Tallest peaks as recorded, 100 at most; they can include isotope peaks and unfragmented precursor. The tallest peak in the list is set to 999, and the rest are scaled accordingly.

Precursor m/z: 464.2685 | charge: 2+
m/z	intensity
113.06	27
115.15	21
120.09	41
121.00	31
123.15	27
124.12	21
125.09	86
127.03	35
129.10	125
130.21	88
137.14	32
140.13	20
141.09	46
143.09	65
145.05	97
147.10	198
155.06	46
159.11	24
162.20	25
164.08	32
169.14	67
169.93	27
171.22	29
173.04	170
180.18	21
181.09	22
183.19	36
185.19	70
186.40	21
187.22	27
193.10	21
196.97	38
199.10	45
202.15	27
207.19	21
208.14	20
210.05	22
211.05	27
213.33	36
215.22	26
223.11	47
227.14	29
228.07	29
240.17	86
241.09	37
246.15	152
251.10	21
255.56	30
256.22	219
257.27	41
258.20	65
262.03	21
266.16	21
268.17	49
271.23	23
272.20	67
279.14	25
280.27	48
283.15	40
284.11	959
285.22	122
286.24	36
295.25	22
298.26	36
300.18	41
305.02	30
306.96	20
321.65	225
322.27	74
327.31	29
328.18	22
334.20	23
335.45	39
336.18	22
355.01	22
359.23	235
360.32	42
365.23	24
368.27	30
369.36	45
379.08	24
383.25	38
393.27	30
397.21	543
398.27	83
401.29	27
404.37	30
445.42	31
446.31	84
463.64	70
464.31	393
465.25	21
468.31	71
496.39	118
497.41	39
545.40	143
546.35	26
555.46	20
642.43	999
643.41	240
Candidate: DGLPWIVK [secure, 99%]
Modified residues: none
Formula: C45H70N10O11
Theoretical neutral mass: 926.5226 Da
Error: -0.1 ppm
Bond coverage: 6 of 7
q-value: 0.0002
Source protein: NADH-quinone oxidoreductase subunit F (nuoF, P57256)
Marked peaks: 642.43 y5 | 643.41 y5 13C | 359.23 y3 | 321.65 y5 2+ | 147.10 y1 | 173.04 b2 | 246.15 y2 | 545.40 y4 | 129.10 y1-H2O | 145.05 a2 | 268.17 b3-H2O | 155.06 b2-H2O | 360.32 y3 13C | 383.25 b4 | 546.35 y4 13C | 159.11 Imm-W

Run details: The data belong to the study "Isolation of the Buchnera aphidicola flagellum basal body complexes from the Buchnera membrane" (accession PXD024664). Sample species: Buchnera aphidicola str. APS (Acyrthosiphon pisum). Experimental condition: strain: APS (symbiont of Acyrthosiphon pisum); material: Buchnera cells isolated from pea aphids; host: Acyrthosiphon pisum line LSR1, 4th instar. The proteins were cleaved with trypsin. Instrument = Orbitrap Fusion. Expect fragment mass errors of up to 0.5 m/z.